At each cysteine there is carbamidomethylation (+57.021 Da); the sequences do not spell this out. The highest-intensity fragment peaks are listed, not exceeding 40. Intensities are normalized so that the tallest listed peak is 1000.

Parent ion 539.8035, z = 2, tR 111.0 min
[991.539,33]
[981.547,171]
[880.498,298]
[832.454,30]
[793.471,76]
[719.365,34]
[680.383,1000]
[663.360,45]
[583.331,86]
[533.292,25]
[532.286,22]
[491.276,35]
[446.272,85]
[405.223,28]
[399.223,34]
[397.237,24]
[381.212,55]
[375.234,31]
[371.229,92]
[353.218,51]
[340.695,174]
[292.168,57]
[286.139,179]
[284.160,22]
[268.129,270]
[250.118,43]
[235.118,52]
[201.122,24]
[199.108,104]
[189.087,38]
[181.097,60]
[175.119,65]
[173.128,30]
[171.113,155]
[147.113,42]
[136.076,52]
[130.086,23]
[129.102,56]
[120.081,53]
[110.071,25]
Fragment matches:
m/z 175.119: y1+
m/z 375.234: y3+
m/z 446.272: y4+
m/z 583.331: y5+
m/z 292.168: y5++
m/z 680.383: y6+
m/z 340.695: y6++
m/z 793.471: y7+
m/z 397.237: y7++
m/z 880.498: y8+
m/z 981.547: y9+
m/z 491.276: y9++
m/z 199.108: b2+
m/z 286.139: b3+
m/z 399.223: b4+
m/z 663.360: y6-NH3+
m/z 181.097: b2-H2O+
m/z 268.129: b3-H2O+
m/z 381.212: b4-H2O+
m/z 171.113: a2+
m/z 371.229: a4+
m/z 173.128: int(SL-CO)
m/z 189.087: int(TS)
m/z 201.122: int(SL)
m/z 235.118: int(PH)
m/z 405.223: int(PHAV)
m/z 110.071: Imm-H
Top hit: PTSLPHAVTR
ID confidence: 99%
Modified residues: none | Calculated mass: 1077.5931 Da | Mass error: -0.6 ppm | Explained intensity: 87% | Bonds covered: 8 of 9 | Observed mass: 1077.592 Da | Cleavage: one end was not made by the enzyme | Order taken from the database: V8-T9

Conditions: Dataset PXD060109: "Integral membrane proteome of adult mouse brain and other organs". Organism of origin: Mus musculus. Sample details: genotype: wild type; material: intestine; extract: integral membrane fraction (carbonate-extracted); time: adult. The peptides come from proteins digested with trypsin.